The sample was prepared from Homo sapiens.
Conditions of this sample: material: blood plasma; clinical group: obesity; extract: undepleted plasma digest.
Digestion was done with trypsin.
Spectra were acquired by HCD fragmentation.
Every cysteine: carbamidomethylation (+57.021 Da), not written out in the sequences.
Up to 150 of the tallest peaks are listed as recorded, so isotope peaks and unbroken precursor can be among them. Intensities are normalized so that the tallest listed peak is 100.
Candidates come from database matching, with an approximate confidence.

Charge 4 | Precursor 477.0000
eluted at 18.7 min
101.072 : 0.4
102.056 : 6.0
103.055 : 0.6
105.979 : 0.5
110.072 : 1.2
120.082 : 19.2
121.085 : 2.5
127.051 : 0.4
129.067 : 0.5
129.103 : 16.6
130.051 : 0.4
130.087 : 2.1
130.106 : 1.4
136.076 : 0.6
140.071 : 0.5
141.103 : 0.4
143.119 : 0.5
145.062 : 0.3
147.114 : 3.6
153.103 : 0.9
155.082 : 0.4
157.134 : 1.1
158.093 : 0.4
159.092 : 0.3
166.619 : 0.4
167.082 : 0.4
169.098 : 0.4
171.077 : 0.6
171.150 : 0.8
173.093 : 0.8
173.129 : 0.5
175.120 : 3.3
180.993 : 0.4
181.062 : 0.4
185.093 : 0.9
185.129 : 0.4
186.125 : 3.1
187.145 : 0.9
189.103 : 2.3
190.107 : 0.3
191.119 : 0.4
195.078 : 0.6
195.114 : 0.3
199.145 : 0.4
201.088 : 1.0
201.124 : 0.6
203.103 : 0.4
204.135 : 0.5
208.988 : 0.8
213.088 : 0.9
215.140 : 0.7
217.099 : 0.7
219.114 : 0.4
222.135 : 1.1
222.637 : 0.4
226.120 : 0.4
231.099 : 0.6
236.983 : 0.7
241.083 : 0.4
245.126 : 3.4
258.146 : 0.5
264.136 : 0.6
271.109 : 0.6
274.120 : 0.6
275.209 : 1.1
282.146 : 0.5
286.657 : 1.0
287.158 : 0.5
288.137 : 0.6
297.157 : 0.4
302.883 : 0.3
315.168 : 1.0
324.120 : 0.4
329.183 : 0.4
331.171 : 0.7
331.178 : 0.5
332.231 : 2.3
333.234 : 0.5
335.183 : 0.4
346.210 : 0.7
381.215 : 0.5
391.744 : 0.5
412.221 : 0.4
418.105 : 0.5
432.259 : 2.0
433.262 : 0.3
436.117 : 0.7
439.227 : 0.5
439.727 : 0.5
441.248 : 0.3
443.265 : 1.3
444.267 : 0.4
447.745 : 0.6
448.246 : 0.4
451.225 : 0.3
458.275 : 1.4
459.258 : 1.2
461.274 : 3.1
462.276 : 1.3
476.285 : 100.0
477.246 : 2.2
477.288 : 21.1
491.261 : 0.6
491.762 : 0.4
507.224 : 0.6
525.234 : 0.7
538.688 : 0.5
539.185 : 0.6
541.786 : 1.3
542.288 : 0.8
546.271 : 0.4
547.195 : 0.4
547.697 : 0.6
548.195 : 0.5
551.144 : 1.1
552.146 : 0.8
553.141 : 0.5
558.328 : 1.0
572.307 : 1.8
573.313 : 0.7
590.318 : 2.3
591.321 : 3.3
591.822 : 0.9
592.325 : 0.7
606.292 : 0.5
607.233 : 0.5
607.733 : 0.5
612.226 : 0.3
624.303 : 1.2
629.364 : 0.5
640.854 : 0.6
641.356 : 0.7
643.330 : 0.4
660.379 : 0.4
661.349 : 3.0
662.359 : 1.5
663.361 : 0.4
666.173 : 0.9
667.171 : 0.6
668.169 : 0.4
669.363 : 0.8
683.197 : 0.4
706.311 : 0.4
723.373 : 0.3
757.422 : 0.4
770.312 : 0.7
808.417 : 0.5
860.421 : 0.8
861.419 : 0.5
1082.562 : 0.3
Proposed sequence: QDPPSVVVTSHQAPGEKK as its M+1 isotope [90%]
PTMs: none | Intensity explained: 20% | Protein match: Zinc-alpha-2-glycoprotein (AZGP1, P25311) | Position in protein: 204-221
Identified fragments: y1-H2O = 129.103 | imm(E) = 102.056 | y1 = 147.114 | y11++ = 591.321 | y4 = 461.274 | y1-NH3 = 130.087 | y1-H2O 13C = 130.106 | y4-H2O = 443.265 | y4 13C = 462.276 | y10++ = 541.786 | imm(H) = 110.072 | b6 = 624.303 | y4-H2O++ = 222.135 | y2 = 275.209 | y5 = 558.328 | y11++ 13C = 591.822 | y10++ 13C = 542.288 | b5 = 525.234 | y11++ 13C2 = 592.325 | y12++ 13C = 641.356 | y9++ = 491.261 | y8++ = 447.745 | y12++ = 640.854 | b5-H2O = 507.224 | y6 = 629.364 | b6-H2O = 606.292 | y4-H2O++ 13C = 222.637 | y4-H2O 13C = 444.267 | a1 = 101.072 | b3-NH3 = 324.120 | y9++ 13C = 491.762 | y7 = 757.422 | y8++ 13C = 448.246 | y10 = 1082.562 | b7 = 723.373